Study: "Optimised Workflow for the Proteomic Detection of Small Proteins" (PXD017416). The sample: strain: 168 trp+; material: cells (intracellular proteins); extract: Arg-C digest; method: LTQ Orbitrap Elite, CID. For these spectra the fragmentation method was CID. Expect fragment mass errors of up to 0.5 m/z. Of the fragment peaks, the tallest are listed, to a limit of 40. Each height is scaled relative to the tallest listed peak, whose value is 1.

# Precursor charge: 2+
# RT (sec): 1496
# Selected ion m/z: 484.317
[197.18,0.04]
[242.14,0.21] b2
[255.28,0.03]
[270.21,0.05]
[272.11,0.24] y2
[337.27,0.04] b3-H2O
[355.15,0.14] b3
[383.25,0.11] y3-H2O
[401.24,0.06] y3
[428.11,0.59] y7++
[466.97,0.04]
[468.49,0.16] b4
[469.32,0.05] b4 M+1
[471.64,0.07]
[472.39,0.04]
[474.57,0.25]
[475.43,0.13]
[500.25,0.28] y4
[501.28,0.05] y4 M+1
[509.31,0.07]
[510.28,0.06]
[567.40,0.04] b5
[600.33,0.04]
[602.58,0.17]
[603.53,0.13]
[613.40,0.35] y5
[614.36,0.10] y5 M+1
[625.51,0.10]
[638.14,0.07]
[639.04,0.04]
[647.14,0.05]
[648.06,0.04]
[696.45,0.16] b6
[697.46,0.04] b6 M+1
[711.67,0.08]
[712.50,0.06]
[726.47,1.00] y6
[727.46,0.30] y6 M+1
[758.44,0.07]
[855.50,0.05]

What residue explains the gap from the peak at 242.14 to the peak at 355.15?
The separation is 113.01, consistent with leucine or isoleucine (L/I) at residue mass 113.08.

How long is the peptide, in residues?
8 residues long.

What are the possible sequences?
- IKLIVEPR 0.99

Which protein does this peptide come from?
Stage V sporulation protein S (spoVS, P45693), residues 79 to 86.

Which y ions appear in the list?
y2, y3, y4, y5, y6 and y7.

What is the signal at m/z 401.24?
m/z 401.24 is labelled y3, which refers to the last 3 residues (EPR), charge 1+.

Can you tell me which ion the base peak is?
It is y6 at m/z 726.47: the last 6 residues (LIVEPR), charge 1+.